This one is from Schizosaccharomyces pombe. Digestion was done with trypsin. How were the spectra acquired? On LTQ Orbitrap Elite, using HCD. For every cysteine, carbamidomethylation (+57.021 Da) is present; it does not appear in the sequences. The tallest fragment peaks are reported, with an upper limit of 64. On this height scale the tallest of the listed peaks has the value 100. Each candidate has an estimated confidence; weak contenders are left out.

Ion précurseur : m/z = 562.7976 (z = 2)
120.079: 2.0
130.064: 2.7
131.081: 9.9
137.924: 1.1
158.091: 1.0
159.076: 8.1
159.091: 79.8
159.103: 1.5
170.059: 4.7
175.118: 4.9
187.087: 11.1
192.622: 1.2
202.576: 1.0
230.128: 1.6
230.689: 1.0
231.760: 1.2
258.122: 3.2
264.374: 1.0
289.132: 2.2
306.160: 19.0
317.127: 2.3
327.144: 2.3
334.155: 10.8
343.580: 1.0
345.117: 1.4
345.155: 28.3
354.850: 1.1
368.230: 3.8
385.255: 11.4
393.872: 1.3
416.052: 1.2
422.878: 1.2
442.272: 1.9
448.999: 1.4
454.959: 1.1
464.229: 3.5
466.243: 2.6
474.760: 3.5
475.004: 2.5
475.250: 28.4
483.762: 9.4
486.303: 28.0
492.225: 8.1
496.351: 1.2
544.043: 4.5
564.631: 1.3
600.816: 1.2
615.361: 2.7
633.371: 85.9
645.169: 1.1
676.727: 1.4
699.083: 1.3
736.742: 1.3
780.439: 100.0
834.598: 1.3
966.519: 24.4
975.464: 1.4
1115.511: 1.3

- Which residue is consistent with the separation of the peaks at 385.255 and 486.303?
  Here the gap is 101.048, a match for threonine (T) with its residue mass of 101.048.

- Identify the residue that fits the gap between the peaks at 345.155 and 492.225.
  Subtraction gives 147.070, which matches the residue mass of phenylalanine (F) (147.068).

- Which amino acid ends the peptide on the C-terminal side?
  Arginine (R)

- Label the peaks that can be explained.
  175.118 [y1]; 385.255 [y3]; 486.303 [y4]; 633.371 [y5]; 780.439 [y6]; 966.519 [y7]; 483.762 [y7(2+)]; 159.076 [b2]; 345.155 [b3]; 492.225 [b4]; 158.091 [y1-NH3]; 368.230 [y3-NH3]; 615.361 [y5-H2O]; 474.760 [y7-H2O(2+)]; 475.250 [y7-NH3(2+)]; 327.144 [b3-H2O]; 131.081 [a2]; 464.229 [a4]; 230.128 [internal AW-CO]; 258.122 [internal AW]; 306.160 [internal WF-CO]; 334.155 [internal WF]; 120.079 [imm(F)]; 159.091 [imm(W)]

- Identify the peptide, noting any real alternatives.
  SAWFFTPLR (0.99)

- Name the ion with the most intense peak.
  m/z 780.439 corresponds to y6, i.e. the last 6 residues (FFTPLR), charge 1+.

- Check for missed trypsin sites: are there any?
  No missed sites.